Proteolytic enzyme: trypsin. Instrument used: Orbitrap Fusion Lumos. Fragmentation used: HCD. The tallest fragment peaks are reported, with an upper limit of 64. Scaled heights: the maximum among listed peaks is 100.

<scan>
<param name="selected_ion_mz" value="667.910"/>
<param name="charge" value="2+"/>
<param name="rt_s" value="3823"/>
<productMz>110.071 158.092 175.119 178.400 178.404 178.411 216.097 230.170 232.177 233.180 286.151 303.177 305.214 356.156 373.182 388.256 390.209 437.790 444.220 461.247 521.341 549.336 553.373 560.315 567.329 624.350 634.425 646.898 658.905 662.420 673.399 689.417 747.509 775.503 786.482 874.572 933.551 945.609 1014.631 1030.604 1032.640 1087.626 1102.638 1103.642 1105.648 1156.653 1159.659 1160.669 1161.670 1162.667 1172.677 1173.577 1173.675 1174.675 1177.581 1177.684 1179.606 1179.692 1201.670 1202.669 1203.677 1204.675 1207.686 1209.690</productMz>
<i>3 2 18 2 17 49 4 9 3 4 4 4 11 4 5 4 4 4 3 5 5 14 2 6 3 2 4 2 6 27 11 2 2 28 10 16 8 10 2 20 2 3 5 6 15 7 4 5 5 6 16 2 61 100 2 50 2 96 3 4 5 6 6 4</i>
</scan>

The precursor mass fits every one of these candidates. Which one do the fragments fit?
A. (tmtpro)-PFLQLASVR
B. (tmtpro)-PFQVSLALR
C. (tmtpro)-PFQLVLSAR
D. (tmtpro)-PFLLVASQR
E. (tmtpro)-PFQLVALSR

D; (tmtpro)-PFLLVASQR.

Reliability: 99%
Peak assignments: 175.119 y1; 303.177 y2; 390.209 y3; 461.247 y4; 560.315 y5; 673.399 y6; 786.482 y7; 933.551 y8; 549.336 b2; 662.420 b3; 775.503 b4; 874.572 b5; 945.609 b6; 1032.640 b7; 158.092 y1-NH3; 286.151 y2-NH3; 373.182 y3-NH3; 444.220 y4-NH3; 1014.631 b7-H2O; 521.341 a2; 634.425 a3; 747.509 a4; 658.905 precursor-H2O++; 305.214 intact tag